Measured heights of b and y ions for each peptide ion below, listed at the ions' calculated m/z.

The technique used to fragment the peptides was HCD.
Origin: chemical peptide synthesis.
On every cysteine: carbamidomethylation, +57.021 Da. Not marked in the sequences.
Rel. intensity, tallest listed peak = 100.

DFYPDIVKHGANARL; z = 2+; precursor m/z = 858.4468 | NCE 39
132.102 (Intensität 9) [y1] | 263.103 (Intensität 52) [b2] | 369.704 (Intensität 15) [y7²⁺] | 544.320 (Intensität 11) [y5] | 601.342 (Intensität 67) [y6]
738.401 (Intensität 100) [y7] | 866.495 (Intensität 71) [y8] | 965.564 (Intensität 52) [y9] | 1078.648 (Intensität 30) [y10] | 1193.675 (Intensität 11) [y11]
1290.728 (Intensität 39) [y12]

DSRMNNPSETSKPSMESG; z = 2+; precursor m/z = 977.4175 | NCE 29
163.071 (Intensität 1) [y2] | 292.114 (Intensität 2) [y3] | 359.167 (Intensität 5) [b3] | 423.154 (Intensität 4) [y4] | 462.211 (Intensität 1) [y9²⁺]
490.208 (Intensität 3) [b4] | 510.186 (Intensität 2) [y5] | 566.738 (Intensität 1) [b10²⁺] | 604.251 (Intensität 7) [b5] | 607.239 (Intensität 100) [y6]
718.294 (Intensität 32) [b6] | 722.828 (Intensität 11) [b13²⁺] | 735.334 (Intensität 12) [y7] | 766.344 (Intensität 3) [b14²⁺] | 815.346 (Intensität 2) [b7]
822.366 (Intensität 8) [y8] | 831.864 (Intensität 5) [b15²⁺] | 876.388 (Intensität 2) [y16²⁺] | 896.385 (Intensität 19) [b16²⁺] | 902.378 (Intensität 8) [b8]
919.904 (Intensität 45) [y17²⁺] | 923.414 (Intensität 11) [y9] | 939.901 (Intensität 7) [b17²⁺] | 1031.421 (Intensität 25) [b9] | 1052.456 (Intensität 1) [y10]
1132.469 (Intensität 14) [b10] | 1139.489 (Intensität 1) [y11] | 1219.501 (Intensität 14) [b11] | 1236.541 (Intensität 19) [y12] | 1347.596 (Intensität 48) [b12]

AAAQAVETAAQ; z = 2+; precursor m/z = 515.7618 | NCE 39
143.081 (Intensität 23) [b2] | 147.076 (Intensität 100) [y1] | 214.119 (Intensität 13) [b3] | 218.114 (Intensität 38) [y2] | 289.151 (Intensität 3) [y3]
342.177 (Intensität 18) [b4] | 390.198 (Intensität 2) [y4] | 413.214 (Intensität 16) [b5] | 512.283 (Intensität 6) [b6] | 519.241 (Intensität 1) [y5]
641.325 (Intensität 2) [b7] | 742.373 (Intensität 2) [b8] | 813.410 (Intensität 1) [b9]

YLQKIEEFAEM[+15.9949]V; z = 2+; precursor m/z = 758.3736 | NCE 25
118.086 (Intensität 1) [y1] | 265.122 (Intensität 100) [y2] | 277.155 (Intensität 20) [b2] | 394.164 (Intensität 23) [y3] | 405.213 (Intensität 31) [b3]
465.201 (Intensität 23) [y4] | 526.277 (Intensität 6) [b8²⁺] | 533.308 (Intensität 13) [b4] | 561.795 (Intensität 14) [b9²⁺] | 612.270 (Intensität 14) [y5]
626.316 (Intensität 30) [b10²⁺] | 646.392 (Intensität 27) [b5] | 676.842 (Intensität 4) [y11²⁺] | 699.834 (Intensität 15) [b11²⁺] | 741.312 (Intensität 6) [y6]
775.435 (Intensität 29) [b6] | 904.477 (Intensität 26) [b7] | 983.439 (Intensität 4) [y8] | 1051.546 (Intensität 35) [b8] | 1122.583 (Intensität 39) [b9]
1239.593 (Intensität 11) [y10] | 1251.626 (Intensität 47) [b10]

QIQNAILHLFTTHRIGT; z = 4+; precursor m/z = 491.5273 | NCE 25
120.066 (Intensität 2) [y1] | 242.150 (Intensität 14) [b2] | 292.169 (Intensität 11) [y5²⁺] | 394.884 (Intensität 13) [y10³⁺] | 432.579 (Intensität 35) [y11³⁺]
446.272 (Intensität 11) [y4] | 466.751 (Intensität 8) [y8²⁺] | 470.273 (Intensität 30) [y12³⁺] | 493.953 (Intensität 38) [y13³⁺] | 523.293 (Intensität 13) [y9²⁺]
531.967 (Intensität 41) [y14³⁺] | 555.289 (Intensität 6) [b5] | 574.653 (Intensität 25) [y15³⁺] | 583.331 (Intensität 17) [y5] | 591.823 (Intensität 61) [y10²⁺]
612.348 (Intensität 5) [y16³⁺] | 648.365 (Intensität 100) [y11²⁺] | 684.379 (Intensität 7) [y6] | 704.907 (Intensität 34) [y12²⁺] | 740.425 (Intensität 11) [y13²⁺]
785.426 (Intensität 17) [y7] | 797.447 (Intensität 8) [y14²⁺] | 932.495 (Intensität 15) [y8] | 1045.579 (Intensität 7) [y9]

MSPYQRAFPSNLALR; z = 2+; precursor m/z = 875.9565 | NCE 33
175.119 (Intensität 100) [y1] | 288.203 (Intensität 9) [y2] | 359.240 (Intensität 10) [y3] | 479.196 (Intensität 5) [b4] | 572.833 (Intensität 6) [y10²⁺]
607.254 (Intensität 5) [b5] | 636.862 (Intensität 12) [y11²⁺] | 696.840 (Intensität 11) [b12²⁺] | 763.356 (Intensität 25) [b6] | 766.920 (Intensität 41) [y13²⁺]
770.452 (Intensität 93) [y7] | 810.436 (Intensität 6) [y14²⁺] | 834.393 (Intensität 10) [b7] | 917.520 (Intensität 60) [y8] | 981.461 (Intensität 27) [b8]
988.557 (Intensität 69) [y9] | 1279.589 (Intensität 18) [b11] | 1392.673 (Intensität 10) [b12] | 1463.710 (Intensität 21) [b13] | 1576.794 (Intensität 36) [b14]

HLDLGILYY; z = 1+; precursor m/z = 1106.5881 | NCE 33
251.150 (Intensität 52) [b2] | 345.145 (Intensität 4) [y2] | 366.177 (Intensität 49) [b3] | 479.261 (Intensität 33) [b4] | 536.283 (Intensität 88) [b5]
649.367 (Intensität 100) [b6] | 762.451 (Intensität 60) [b7] | 925.514 (Intensität 24) [b8]

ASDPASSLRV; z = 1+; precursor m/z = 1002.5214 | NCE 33
274.103 (Intensität 1) [b3] | 274.187 (Intensität 1) [y2] | 371.156 (Intensität 1) [b4] | 387.271 (Intensität 1) [y3] | 442.193 (Intensität 1) [b5]
474.303 (Intensität 1) [y4] | 529.225 (Intensität 1) [b6] | 561.336 (Intensität 1) [y5] | 616.257 (Intensität 1) [b7] | 729.425 (Intensität 100) [y7]
844.452 (Intensität 1) [y8] | 885.442 (Intensität 2) [b9]

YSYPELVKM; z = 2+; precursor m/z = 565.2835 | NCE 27
150.058 (Intensität 6) [y1] | 251.103 (Intensität 33) [b2] | 278.153 (Intensität 26) [y2] | 358.704 (Intensität 15) [y6²⁺] | 377.222 (Intensität 5) [y3]
414.166 (Intensität 2) [b3] | 440.236 (Intensität 32) [y7²⁺] | 490.306 (Intensität 5) [y4] | 490.758 (Intensität 1) [b8²⁺] | 511.219 (Intensität 1) [b4]
619.348 (Intensität 6) [y5] | 640.261 (Intensität 1) [b5] | 716.401 (Intensität 100) [y6] | 753.345 (Intensität 2) [b6] | 852.414 (Intensität 3) [b7]
879.464 (Intensität 44) [y7] | 966.496 (Intensität 34) [y8] | 980.509 (Intensität 1) [b8]

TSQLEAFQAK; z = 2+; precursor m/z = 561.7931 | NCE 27
147.113 (Intensität 52) [y1] | 189.087 (Intensität 35) [b2] | 218.150 (Intensität 16) [y2] | 317.146 (Intensität 29) [b3] | 346.208 (Intensität 14) [y3]
430.230 (Intensität 23) [b4] | 467.753 (Intensität 30) [y8²⁺] | 493.277 (Intensität 35) [y4] | 511.269 (Intensität 10) [y9²⁺] | 559.272 (Intensität 8) [b5]
564.314 (Intensität 57) [y5] | 630.309 (Intensität 6) [b6] | 693.357 (Intensität 100) [y6] | 806.441 (Intensität 95) [y7] | 934.499 (Intensität 34) [y8]
1021.531 (Intensität 6) [y9]

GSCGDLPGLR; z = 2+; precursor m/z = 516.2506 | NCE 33
145.061 (Intensität 7) [b2] | 175.119 (Intensität 9) [y1] | 278.184 (Intensität 1) [y5²⁺] | 288.203 (Intensität 1) [y2] | 305.091 (Intensität 4) [b3]
345.224 (Intensität 7) [y3] | 362.113 (Intensität 1) [b4] | 442.277 (Intensität 100) [y4] | 444.224 (Intensität 22) [y8²⁺] | 477.140 (Intensität 3) [b5]
487.740 (Intensität 1) [y9²⁺] | 555.361 (Intensität 47) [y5] | 590.224 (Intensität 2) [b6] | 670.388 (Intensität 22) [y6] | 727.410 (Intensität 65) [y7]
744.298 (Intensität 1) [b8] | 887.440 (Intensität 14) [y8]

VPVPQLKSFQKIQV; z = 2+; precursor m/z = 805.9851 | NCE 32
118.086 (Intensität 1) [y1] | 197.128 (Intensität 100) [b2] | 246.145 (Intensität 26) [y2] | 296.197 (Intensität 32) [b3] | 359.229 (Intensität 7) [y3]
393.250 (Intensität 3) [b4] | 487.324 (Intensität 11) [y4] | 521.308 (Intensität 4) [b5] | 615.382 (Intensität 3) [y5] | 626.874 (Intensität 20) [b11²⁺]
634.392 (Intensität 11) [b6] | 658.390 (Intensität 88) [y11²⁺] | 683.416 (Intensität 35) [b12²⁺] | 707.924 (Intensität 7) [y12²⁺] | 747.446 (Intensität 24) [b13²⁺]
756.451 (Intensität 21) [y13²⁺] | 762.487 (Intensität 8) [b7] | 849.483 (Intensität 12) [y7] | 977.578 (Intensität 10) [y8] | 996.588 (Intensität 5) [b9]
1090.662 (Intensität 9) [y9] | 1124.646 (Intensität 10) [b10] | 1218.720 (Intensität 4) [y10] | 1252.741 (Intensität 10) [b11] | 1315.773 (Intensität 43) [y11]
1365.825 (Intensität 10) [b12] | 1414.842 (Intensität 7) [y12]

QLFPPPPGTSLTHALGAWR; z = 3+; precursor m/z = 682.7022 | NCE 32
175.119 (Intensität 6) [y1] | 242.150 (Intensität 23) [b2] | 245.132 (Intensität 4) [y4²⁺] | 389.218 (Intensität 19) [b3] | 405.722 (Intensität 3) [y7²⁺]
456.246 (Intensität 3) [y8²⁺] | 489.257 (Intensität 6) [y4] | 602.341 (Intensität 6) [y5] | 635.339 (Intensität 3) [y12²⁺] | 673.378 (Intensität 11) [y6]
683.865 (Intensität 26) [y13²⁺] | 722.883 (Intensität 1) [b14²⁺] | 732.391 (Intensität 100) [y14²⁺] | 779.425 (Intensität 1) [b15²⁺] | 780.918 (Intensität 64) [y15²⁺]
810.437 (Intensität 5) [y7] | 829.444 (Intensität 56) [y16²⁺] | 902.978 (Intensität 2) [y17²⁺] | 911.485 (Intensität 6) [y8] | 959.520 (Intensität 2) [y18²⁺]
1024.569 (Intensität 2) [y9] | 1111.601 (Intensität 2) [y10] | 1269.670 (Intensität 2) [y12] | 1366.723 (Intensität 13) [y13] | 1463.775 (Intensität 16) [y14]
1560.828 (Intensität 7) [y15]